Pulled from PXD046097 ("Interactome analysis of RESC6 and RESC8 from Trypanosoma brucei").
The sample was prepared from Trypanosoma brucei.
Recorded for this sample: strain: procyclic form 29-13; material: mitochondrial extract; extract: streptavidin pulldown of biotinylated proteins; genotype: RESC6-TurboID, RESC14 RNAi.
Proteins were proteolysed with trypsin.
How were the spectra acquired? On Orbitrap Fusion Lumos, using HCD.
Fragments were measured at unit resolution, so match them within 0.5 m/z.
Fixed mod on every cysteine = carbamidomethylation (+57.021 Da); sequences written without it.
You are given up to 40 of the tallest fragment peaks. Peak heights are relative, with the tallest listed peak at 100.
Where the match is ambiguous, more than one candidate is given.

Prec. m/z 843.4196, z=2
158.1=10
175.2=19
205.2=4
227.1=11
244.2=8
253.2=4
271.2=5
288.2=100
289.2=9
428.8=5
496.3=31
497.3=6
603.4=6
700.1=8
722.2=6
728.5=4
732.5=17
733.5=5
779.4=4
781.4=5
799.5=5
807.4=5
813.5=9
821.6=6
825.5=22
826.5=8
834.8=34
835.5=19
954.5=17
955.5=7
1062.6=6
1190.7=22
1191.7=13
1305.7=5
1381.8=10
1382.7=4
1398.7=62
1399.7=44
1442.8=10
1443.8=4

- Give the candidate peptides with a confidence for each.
  SRHDKTNDELSDLR
Conf.: secure

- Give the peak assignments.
  * 288.2 = y2
* 1398.7 = b12
* 1399.7 = b12 13C
* 834.8 = parent-18(2+)
* 496.3 = b4
* 1190.7 = y10
* 175.2 = y1
* 954.5 = b8
* 732.5 = y6
* 1191.7 = y10 13C
* 227.1 = b2-17
* 1442.8 = y12
* 1381.8 = b12-17
* 244.2 = b2
* 700.1 = b12(2+)
* 955.5 = b8 13C
* 603.4 = y5
* 1062.6 = y9
* 722.2 = y12(2+)
* 821.6 = b7-18
* 497.3 = b4 13C
* 1305.7 = y11
* 271.2 = y2-17
* 733.5 = y6 13C
* 1443.8 = y12 13C
* 1382.7 = b12-17 13C

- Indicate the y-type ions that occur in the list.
  y1, y2, y5, y6, y9, y10, y11 and y12.